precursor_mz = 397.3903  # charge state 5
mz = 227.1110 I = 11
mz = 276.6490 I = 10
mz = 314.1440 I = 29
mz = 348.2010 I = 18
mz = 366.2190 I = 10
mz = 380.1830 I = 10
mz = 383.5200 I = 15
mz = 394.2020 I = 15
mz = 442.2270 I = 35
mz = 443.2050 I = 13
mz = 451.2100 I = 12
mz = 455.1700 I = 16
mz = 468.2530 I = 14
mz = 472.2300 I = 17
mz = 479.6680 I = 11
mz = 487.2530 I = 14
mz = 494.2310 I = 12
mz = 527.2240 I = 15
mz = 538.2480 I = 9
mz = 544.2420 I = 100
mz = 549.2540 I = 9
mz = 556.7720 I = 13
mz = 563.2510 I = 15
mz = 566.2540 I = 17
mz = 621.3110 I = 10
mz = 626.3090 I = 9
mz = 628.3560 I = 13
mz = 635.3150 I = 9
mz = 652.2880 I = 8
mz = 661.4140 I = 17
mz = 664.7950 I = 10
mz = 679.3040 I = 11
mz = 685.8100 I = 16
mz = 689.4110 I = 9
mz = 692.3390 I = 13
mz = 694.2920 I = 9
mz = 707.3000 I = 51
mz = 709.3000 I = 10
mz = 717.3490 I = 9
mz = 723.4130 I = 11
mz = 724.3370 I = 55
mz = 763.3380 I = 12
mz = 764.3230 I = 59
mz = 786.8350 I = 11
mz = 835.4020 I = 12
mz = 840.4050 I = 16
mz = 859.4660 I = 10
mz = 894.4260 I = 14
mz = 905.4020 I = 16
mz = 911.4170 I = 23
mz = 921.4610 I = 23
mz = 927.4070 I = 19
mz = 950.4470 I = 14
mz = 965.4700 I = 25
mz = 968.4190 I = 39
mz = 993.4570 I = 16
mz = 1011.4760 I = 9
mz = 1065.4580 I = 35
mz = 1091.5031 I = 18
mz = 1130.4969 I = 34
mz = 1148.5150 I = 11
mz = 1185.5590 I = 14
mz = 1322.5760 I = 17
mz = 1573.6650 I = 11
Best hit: GQKPGFGYGGRASDYKSAH [fairly high, 90%]
Modifications: none | Precursor mass error: -12.3 ppm | Bonds covered: 7 of 18 | Organism: Rattus norvegicus | Observed mass: 1981.915 Da | Stretches of unproven order: G1-P4, F6-Y8, G10-Y15, A18-H19
Fragment annotation: 227.1110 [y2] | 314.1440 [y3] | 383.5200 [y11^3] | 394.2020 [b4-17] | 442.2270 [y4] | 451.2100 [b5-17] | 468.2530 [b5] | 566.2540 [y11-17^2] | 786.8350 [y15^2] | 835.4020 [b8] | 905.4020 [b18-18^2] | 1091.5031 [y10] | 1130.4969 [y11-18] | 1148.5150 [y11]

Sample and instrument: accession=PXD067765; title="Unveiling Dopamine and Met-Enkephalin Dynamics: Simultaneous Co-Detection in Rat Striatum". The origin of the sample is Rattus norvegicus. Conditions of this sample: material: striatal slice releasate; extract: C18 microbead capture. Undigested sample; no protease applied. The instrument used was timsTOF Pro 2.